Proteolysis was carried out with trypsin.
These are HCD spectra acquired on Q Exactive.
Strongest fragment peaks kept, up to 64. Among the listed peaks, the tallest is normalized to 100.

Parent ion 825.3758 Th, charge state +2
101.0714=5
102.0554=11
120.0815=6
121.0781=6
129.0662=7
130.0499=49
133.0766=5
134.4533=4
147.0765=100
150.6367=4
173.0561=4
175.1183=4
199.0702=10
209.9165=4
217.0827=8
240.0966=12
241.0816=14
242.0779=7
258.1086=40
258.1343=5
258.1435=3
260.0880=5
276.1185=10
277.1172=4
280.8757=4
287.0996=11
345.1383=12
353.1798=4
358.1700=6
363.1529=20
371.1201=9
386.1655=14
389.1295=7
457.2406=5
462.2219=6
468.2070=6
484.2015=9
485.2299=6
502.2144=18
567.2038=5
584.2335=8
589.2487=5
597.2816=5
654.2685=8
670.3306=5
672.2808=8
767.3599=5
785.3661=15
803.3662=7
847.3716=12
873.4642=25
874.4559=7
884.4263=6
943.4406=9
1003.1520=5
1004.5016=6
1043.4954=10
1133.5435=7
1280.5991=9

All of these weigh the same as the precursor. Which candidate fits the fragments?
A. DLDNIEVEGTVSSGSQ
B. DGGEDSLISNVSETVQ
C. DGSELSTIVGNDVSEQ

Choice C (DGSELSTIVGNDVSEQ). How many b and y ions match? 1 for A, 2 for B and 11 for C.

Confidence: secure
Fragment annotation: 147.0765 y1, 276.1185 y2, 363.1529 y3, 462.2219 y4, 847.3716 y8, 173.0561 b2, 260.0880 b3, 389.1295 b4, 502.2144 b5, 589.2487 b6, 803.3662 b8, 129.0662 y1-18, 130.0499 y1-17, 258.1086 y2-18, 345.1383 y3-18, 943.4406 y9-17, 1043.4954 y10-18, 242.0779 b3-18, 371.1201 b4-18, 484.2015 b5-18, 672.2808 b7-18, 785.3661 b8-18, 884.4263 b9-18, 199.0702 int(SE-18), 217.0827 int(SE), 287.0996 int(GND), 386.1655 int(VGND), 101.0714 immonium Q, 102.0554 immonium E